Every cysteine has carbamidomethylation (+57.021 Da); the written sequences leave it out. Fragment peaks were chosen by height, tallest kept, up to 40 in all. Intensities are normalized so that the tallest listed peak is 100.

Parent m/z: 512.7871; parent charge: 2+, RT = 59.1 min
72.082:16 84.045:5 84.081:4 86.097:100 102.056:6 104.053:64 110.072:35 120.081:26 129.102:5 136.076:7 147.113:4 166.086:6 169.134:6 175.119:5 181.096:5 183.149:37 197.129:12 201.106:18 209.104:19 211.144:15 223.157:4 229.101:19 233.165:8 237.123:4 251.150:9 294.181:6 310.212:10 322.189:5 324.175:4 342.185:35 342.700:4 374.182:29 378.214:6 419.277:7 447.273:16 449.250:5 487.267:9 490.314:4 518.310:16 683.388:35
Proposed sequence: MPIPVIHAF (0.99)
PTMs: none; Calculated mass: 1023.5576 Da; Precursor error: +2.0 ppm; Cleavages seen: 6 of 8; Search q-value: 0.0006; Precursor neutral mass: 1023.560 Da; Peptide ends: one end was not made by the enzyme; Stretches of unproven order: M1-P2, P4-V5
Fragment annotation: 86.097 (L/I immonium), 104.053 (M immonium), 183.149 (int PI-CO), 110.072 (H immonium), 342.185 (b3), 683.388 (y6), 374.182 (y3), 120.081 (F immonium), 209.104 (int HA), 229.101 (b2), 201.106 (a2), 72.082 (V immonium), 447.273 (int PVIH), 518.310 (int PVIHA), 211.144 (int PI), 197.129 (int PV), 310.212 (int IPV), 251.150 (int IH), 487.267 (y4), 169.134 (int PV-CO), 166.086 (y1), 322.189 (int IHA), 237.123 (y2), 223.157 (int IH-CO), 324.175 (b3-H2O)

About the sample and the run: Proteolytic enzyme: trypsin. Acquired with HCD fragmentation.